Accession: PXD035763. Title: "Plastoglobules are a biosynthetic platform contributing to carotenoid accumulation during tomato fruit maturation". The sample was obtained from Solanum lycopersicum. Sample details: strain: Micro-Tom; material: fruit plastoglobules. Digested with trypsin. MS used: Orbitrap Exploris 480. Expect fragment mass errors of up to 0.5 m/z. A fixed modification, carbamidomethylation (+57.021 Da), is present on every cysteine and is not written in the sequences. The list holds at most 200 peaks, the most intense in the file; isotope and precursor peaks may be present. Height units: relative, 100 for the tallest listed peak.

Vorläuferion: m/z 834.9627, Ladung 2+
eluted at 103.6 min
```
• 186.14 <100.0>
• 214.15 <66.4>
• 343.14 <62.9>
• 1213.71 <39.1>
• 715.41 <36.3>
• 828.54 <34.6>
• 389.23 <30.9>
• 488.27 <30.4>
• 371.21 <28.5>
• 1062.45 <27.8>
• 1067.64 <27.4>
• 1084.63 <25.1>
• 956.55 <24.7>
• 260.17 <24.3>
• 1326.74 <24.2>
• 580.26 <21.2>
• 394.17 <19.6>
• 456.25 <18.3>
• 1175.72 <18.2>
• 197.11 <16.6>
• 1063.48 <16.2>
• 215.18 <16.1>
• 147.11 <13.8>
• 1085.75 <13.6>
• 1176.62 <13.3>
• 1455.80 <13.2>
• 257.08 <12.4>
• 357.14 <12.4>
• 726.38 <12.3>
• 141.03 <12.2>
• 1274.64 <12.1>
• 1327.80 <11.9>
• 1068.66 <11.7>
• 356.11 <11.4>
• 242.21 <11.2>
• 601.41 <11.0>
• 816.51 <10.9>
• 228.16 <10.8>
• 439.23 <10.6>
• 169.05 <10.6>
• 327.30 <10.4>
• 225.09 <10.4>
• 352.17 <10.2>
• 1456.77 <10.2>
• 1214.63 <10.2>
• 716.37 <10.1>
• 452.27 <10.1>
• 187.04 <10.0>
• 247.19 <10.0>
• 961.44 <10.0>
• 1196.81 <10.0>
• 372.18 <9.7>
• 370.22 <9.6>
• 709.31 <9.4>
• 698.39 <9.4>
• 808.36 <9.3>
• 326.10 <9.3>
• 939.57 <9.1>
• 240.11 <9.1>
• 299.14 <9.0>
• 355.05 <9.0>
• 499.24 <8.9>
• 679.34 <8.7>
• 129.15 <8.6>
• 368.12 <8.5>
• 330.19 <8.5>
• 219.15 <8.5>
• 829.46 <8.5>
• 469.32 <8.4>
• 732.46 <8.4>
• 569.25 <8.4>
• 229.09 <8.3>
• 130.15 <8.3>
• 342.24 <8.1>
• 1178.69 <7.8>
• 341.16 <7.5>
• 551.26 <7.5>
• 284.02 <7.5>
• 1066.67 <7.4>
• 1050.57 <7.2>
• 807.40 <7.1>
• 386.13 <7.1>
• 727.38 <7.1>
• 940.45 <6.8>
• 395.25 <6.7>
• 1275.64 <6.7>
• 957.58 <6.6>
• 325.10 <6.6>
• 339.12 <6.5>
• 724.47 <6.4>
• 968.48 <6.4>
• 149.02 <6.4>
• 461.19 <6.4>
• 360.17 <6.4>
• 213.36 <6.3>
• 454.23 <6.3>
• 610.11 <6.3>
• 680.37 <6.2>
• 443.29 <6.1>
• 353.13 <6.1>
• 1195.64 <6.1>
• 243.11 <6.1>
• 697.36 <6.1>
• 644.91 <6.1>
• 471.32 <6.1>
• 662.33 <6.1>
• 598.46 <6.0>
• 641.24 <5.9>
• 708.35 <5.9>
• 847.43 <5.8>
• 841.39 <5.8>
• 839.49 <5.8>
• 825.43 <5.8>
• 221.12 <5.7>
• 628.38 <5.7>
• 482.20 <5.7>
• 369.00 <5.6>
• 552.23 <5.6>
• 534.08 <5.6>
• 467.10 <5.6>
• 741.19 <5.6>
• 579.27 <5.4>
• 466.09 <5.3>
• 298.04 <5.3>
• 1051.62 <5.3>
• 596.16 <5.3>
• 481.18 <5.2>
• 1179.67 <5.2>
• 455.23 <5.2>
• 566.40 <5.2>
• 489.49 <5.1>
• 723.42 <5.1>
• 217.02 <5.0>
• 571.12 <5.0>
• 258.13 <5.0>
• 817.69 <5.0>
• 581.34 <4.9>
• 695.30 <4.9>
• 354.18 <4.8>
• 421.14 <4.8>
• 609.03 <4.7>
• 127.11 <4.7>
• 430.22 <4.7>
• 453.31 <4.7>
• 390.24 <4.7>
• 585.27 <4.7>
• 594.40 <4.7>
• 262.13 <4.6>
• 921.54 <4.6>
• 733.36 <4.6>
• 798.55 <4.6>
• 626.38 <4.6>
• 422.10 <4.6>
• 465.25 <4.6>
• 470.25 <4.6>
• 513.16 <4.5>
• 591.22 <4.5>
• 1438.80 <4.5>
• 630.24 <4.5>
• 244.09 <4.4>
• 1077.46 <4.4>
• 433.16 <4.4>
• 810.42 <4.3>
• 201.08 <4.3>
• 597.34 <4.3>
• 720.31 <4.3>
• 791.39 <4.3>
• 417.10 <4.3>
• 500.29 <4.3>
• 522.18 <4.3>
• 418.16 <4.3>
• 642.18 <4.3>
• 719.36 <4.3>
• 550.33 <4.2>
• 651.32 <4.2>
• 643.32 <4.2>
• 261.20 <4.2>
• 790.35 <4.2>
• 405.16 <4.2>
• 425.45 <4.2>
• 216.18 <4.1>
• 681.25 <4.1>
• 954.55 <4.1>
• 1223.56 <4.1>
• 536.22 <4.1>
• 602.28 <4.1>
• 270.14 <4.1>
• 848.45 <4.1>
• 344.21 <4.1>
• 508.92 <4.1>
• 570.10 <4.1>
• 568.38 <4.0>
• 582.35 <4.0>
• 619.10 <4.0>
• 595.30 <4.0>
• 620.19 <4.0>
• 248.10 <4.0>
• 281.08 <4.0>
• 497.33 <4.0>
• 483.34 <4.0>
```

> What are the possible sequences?
1) NVELEQQINLVELK - 0.99

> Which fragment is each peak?
129.15 → y1-H2O
147.11 → y1
186.14 → a2
197.11 → b2-NH3
214.15 → b2
242.21 → y2-H2O
260.17 → y2
325.10 → b3-H2O
326.10 → b3-NH3
343.14 → b3
371.21 → y3-H2O
389.23 → y3
390.24 → y3 iso1
439.23 → b4-NH3
456.25 → b4
471.32 → y4-NH3
488.27 → y4
585.27 → b5
601.41 → y5
602.28 → y5 iso1
695.30 → b6-H2O
698.39 → y6-NH3
715.41 → y6
716.37 → y6 iso1
828.54 → y7
829.46 → y7 iso1
841.39 → b7
939.57 → y8-NH3
940.45 → y8-NH3 iso1
954.55 → b8
956.55 → y8
957.58 → y8 iso1
1050.57 → b9-H2O
1051.62 → b9-H2O iso1
1067.64 → y9-NH3
1068.66 → y9-NH3 iso1
1084.63 → y9
1085.75 → y9 iso1
1195.64 → y10-H2O
1213.71 → y10
1214.63 → y10 iso1
1326.74 → y11
1327.80 → y11 iso1
1438.80 → y12-NH3
1455.80 → y12
1456.77 → y12 iso1

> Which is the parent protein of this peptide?
WIT1/2 N-terminal helical bundle domain-containing protein (LOC101256605, A0A3Q7I6K7), residues 514 to 527.